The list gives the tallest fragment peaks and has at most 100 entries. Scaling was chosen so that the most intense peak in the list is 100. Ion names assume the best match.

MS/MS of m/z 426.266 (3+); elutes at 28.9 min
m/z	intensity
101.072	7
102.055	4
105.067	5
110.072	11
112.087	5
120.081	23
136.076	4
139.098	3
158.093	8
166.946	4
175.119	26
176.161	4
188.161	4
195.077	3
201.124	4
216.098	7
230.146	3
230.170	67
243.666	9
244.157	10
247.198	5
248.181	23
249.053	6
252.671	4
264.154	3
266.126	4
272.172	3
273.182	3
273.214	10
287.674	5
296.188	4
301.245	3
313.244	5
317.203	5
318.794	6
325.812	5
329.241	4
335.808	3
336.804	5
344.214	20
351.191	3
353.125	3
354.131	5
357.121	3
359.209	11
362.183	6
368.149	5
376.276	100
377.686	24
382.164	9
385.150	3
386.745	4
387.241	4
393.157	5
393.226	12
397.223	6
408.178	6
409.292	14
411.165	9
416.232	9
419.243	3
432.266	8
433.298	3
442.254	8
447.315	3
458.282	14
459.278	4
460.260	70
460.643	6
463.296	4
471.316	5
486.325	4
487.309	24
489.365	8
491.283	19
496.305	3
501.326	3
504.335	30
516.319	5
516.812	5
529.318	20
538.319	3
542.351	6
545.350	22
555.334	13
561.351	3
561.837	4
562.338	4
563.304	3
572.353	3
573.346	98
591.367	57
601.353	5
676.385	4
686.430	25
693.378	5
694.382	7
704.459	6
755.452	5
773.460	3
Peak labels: {"376.276": "y1", "573.346": "b3", "460.260": "b2", "230.170": "cleaved tag", "591.367": "y3", "504.335": "y2", "686.430": "b4", "487.309": "y2-NH3", "545.350": "a3", "344.214": "y4-NH3(2+)", "555.334": "b3-H2O", "359.209": "b1", "244.157": "y2-NH3(2+)", "442.254": "b2-H2O", "432.266": "a2", "101.072": "imm. Q", "216.098": "int(SQ)", "287.674": "y3-NH3(2+)", "755.452": "b5-H2O", "102.055": "imm. E", "296.188": "y3(2+)", "486.325": "y2-H2O", "201.124": "int(LS)", "252.671": "y2(2+)", "773.460": "b5", "273.182": "y5(3+)"}
Peptide: [+229.1629]-ETILSQK[+229.1629], probability 0.90
PTMs: a TMT 6/10/11-plex tag on the N-terminus and a TMT 6/10/11-plex tag on K7 | Share of listed intensity explained: 56% | Species: Mus musculus | Neutral mass: 1275.776 Da

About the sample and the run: Sampled organism(s): Mus musculus. Sample conditions: material: brain; tmt mix: wobbler and wild type; fraction: 12. Enzyme: trypsin. Source instrument: Q Exactive.